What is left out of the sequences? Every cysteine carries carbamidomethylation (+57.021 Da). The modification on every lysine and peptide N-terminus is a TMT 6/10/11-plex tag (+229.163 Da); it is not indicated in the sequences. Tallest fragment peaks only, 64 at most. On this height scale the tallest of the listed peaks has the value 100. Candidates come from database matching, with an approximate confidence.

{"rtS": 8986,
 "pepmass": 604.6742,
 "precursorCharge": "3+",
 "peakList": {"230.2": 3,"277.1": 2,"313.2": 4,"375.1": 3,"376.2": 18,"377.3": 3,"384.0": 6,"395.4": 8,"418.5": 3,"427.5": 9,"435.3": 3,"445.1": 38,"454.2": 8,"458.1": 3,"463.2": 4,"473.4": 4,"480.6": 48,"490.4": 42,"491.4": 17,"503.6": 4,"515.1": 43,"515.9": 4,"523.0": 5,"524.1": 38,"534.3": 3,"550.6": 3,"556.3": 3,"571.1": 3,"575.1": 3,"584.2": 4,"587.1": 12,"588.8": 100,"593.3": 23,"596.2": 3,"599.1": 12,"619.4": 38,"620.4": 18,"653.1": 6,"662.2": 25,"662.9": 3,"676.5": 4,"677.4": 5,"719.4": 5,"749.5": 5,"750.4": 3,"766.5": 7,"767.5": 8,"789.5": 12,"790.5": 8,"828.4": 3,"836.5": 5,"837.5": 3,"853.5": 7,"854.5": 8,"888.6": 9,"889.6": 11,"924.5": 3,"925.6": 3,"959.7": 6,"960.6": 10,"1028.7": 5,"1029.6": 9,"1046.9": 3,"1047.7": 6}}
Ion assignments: y1 +K = 376.2, y2 +N = 490.4, y3 +E = 619.4, y4 +F = 766.5, y5 +S = 853.5, y5++ = 427.5, y6 +A = 924.5, b4 = 676.5, b5 +I = 789.5, b6 +V = 888.6, b6++ = 445.1, b7 +A = 959.7, b7++ = 480.6, b8++ +S = 524.1, b10++ +FE = 662.2, y5-NH3 = 836.5, b8-NH3 = 1029.6, b8-H2O++ = 515.1, precursor-H2O+++ = 599.1, y1 M+1 = 377.3, y2 M+1 = 491.4, y3 M+1 = 620.4, b5 M+1 = 790.5, y5-NH3 M+1 = 837.5
Top candidate: NNAFIVASFENK, 99%
Precursor error: +1.3 ppm
Explained intensity: 58%
Cleavages seen: 8 of 11
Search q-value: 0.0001
Order not shown by the fragments: N1-F4

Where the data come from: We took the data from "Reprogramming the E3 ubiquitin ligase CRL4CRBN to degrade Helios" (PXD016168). Biological source: Homo sapiens. Sample conditions: run type: fraction series; strain: Jurkat; material: cells; health: T-cell acute lymphoblastic leukemia cell line; time: 4 hours; tmt channels: vehicle (DMSO) x3, ALV1 1 µM, ALV2 1 µM; fraction: 14. Peptides were generated by digestion with trypsin. Precursors were fragmented using CID; instrument: Orbitrap Fusion Lumos. Low-resolution MS/MS; allow 0.5 m/z on fragment masses.